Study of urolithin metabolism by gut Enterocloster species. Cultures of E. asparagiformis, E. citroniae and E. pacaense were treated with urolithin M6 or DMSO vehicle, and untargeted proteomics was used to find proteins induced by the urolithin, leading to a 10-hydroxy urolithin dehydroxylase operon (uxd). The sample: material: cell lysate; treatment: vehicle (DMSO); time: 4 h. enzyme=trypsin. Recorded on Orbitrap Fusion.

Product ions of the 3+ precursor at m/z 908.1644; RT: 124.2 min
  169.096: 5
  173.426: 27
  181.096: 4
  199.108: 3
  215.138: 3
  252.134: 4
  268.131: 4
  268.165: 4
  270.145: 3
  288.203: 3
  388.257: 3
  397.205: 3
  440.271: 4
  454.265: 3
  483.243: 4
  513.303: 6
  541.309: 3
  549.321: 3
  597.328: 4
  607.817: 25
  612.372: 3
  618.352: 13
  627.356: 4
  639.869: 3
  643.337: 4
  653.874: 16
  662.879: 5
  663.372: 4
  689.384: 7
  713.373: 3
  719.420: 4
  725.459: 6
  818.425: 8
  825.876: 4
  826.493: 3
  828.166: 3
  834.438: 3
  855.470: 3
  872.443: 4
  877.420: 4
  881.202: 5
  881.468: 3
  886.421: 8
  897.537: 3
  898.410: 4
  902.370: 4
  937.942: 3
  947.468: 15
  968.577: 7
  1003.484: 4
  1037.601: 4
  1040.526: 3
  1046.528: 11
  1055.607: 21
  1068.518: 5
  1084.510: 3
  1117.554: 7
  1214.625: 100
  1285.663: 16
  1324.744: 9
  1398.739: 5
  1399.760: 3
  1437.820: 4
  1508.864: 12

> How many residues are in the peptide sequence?
Residues: 28.

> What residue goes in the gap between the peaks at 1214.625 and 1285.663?
The two peaks differ by 71.038; this matches alanine (A), residue mass 71.037.

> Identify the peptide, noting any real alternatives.
- KVDGIVITAASPTALAPAVEEATEAGIK: confident

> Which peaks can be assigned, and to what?
y4 (388.257) | y6 (618.352) | y7 (689.384) | y8 (818.425) | y9 (947.468) | y10 (1046.528) | y12 (1214.625) | y12^2+ (607.817) | y13 (1285.663) | y13^2+ (643.337) | y14 (1398.739) | y17^2+ (834.438) | b5 (513.303) | b6 (612.372) | b7 (725.459) | b8 (826.493) | b9 (897.537) | b10 (968.577) | b11 (1055.607) | b13^2+ (627.356) | b14 (1324.744) | b14^2+ (662.879) | b15 (1437.820) | b15^2+ (719.420) | b16 (1508.864) | b9-H2O^2+ (440.271) | b11-H2O (1037.601) | b14-H2O^2+ (653.874) | AP internal (169.096) | PT-H2O internal (181.096) | PT internal (199.108) | IT internal (215.138) | PTA-H2O internal (252.134) | PAV internal (268.165) | PTA internal (270.145) | PAVE internal (397.205) | PTALA internal (454.265)

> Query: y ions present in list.
y4, y6, y7, y8, y9, y10, y12, y13, y14 and y17.